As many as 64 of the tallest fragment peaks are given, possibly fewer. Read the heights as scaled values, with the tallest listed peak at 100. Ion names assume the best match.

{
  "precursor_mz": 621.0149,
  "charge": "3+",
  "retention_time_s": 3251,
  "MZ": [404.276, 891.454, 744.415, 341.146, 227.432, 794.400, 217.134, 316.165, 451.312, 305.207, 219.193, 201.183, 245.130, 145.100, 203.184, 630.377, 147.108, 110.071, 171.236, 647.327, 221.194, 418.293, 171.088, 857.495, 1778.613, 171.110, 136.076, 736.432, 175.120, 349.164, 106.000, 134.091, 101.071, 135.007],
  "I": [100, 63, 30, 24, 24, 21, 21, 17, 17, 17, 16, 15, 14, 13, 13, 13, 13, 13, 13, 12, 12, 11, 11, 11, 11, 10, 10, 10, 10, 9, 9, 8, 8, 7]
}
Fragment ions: 175.120 = y1, 349.164 = y2, 647.327 = y5, 794.400 = y6, 891.454 = y7, 404.276 = b1, 630.377 = b3, 744.415 = b4, 857.495 = b5, 316.165 = internal-PFA, 341.146 = internal-PEN, 101.071 = imm Q
Likeliest peptide: [+304.2054]-VPENLLPFAVQC[+71.0371]R, probability 0.90
Modified residues: an iTRAQ 8-plex tag on the N-terminus and propionamide on C12
Formula: C77[13C]7H137N22[15N]O22S
Precursor mass error: -0.3 ppm
Share of listed intensity explained: 53%
Backbone bonds with an ion: 9 of 12
Order not shown by the fragments: P2-E3, A9-Q11

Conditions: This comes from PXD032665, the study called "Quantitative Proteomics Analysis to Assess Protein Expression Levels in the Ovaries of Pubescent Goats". Sample from Capra hircus. Sample details: strain: Anhui white goat; material: ovary; itraq mix: prepubertal and pubertal ovaries. Proteolysis: trypsin. Acquisition instrument: Q Exactive HF.